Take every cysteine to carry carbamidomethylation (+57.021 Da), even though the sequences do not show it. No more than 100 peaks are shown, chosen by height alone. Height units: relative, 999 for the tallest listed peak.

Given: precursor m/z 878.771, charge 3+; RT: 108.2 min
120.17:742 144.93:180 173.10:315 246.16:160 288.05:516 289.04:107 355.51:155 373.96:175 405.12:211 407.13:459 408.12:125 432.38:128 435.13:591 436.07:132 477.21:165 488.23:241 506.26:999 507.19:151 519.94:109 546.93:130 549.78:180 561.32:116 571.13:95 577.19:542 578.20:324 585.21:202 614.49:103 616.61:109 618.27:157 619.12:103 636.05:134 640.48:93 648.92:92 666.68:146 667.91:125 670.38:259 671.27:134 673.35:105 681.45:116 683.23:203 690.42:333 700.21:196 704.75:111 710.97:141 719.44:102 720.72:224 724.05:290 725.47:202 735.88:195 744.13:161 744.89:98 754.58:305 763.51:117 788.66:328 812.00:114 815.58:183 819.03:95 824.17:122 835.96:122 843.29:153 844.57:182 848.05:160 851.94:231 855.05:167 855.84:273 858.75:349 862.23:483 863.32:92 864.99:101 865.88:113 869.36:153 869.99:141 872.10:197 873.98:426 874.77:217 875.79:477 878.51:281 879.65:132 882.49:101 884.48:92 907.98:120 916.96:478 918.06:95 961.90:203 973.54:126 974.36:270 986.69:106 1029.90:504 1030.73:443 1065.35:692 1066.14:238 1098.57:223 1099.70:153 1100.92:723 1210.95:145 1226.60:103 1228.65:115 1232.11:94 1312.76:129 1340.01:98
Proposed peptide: (+43.01)-EDFAALLEESFLQHEITEGSVVK
Confidence: fairly confident, 90%
Molecular formula: C117H180N28O41 | Matched intensity: 40% | Backbone bonds with an ion: 15 of 22 | Neutral mass: 2633.291 Da
Fragment matches: immonium F at 120.17, b1 at 173.10, y2 at 246.16, b2 at 288.05, a3 at 407.13, y4 at 432.38, b3 at 435.13, b3 isotope at 436.07, b4-H2O at 488.23, b4 at 506.26, b4 isotope at 507.19, y10++ at 549.78, b5 at 577.19, y6 at 618.27, y12++ at 670.38, b6 at 690.42, y7 at 719.44, y13++ at 744.13, y15++ at 851.94, y18++ at 1029.90, y19++ at 1065.35, y10 at 1098.57, y10 isotope at 1099.70, y20++ at 1100.92, y11 at 1226.60, y22++ at 1232.11

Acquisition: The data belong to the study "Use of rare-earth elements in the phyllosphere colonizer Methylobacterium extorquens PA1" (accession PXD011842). Taxon: Methylorubrum extorquens PA1. Recorded for this sample: strain: PA1; material: bacterial cells. Peptides were produced with trypsin as the protease. Setup: Orbitrap Fusion, HCD. The fragment scans are low resolution (about ±0.5 m/z).